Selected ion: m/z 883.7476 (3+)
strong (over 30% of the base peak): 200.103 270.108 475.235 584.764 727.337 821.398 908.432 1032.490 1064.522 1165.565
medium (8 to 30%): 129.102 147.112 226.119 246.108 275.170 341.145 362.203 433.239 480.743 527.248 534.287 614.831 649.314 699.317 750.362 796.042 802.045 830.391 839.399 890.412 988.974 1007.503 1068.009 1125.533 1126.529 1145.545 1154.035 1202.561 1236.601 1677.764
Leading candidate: SGTPGDASGNKPQTDATGVSATDTASQK
Chance of being right: 99%
Also possible: none in contention
Formula: C105H173N33O47 | Calculated monoisotopic mass: 2648.2162 Da | Explained intensity: 73% | Backbone bonds with an ion: 20 of 27 | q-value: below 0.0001 | Measured neutral mass: 2648.221 Da | Stretches of unproven order: S1-T3, G9-K11, P12-D15
Interpreted peaks: 908.43 -> y9, 1064.52 -> y11, 270.11 -> internal PGD, 821.40 -> y8, 1032.49 -> y21^2, 1165.57 -> y12, 750.36 -> y7, 534.29 -> y5, 1202.56 -> y25^2, 129.10 -> y1-H2O, 246.11 -> b3, 1154.04 -> y24^2, 649.31 -> y6, 1068.01 -> y22^2, 802.05 -> y25^3, 1007.50 -> y10, 830.39 -> y17-H2O^2, 226.12 -> internal PQ, 362.20 -> y3, 433.24 -> y4, 839.40 -> y17^2, 988.97 -> y20^2, 147.11 -> y1, 341.15 -> internal PGDA, 1125.53 -> y23^2, 890.41 -> y9-H2O, 1236.60 -> y13, 275.17 -> y2

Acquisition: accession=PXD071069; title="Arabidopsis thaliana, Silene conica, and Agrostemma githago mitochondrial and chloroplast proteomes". Experimental condition: organism: Arabidopsis thaliana; strain: Col-0; material: purified chloroplasts from rosette leaves; time: about 9 weeks after sowing; medium: potting mix, short day (10 h light); extract: PreOmics iST lysis, S-trap tryptic digest. Cleavage enzyme: trypsin. Fragmentation by HCD; spectra measured on Q Exactive HF.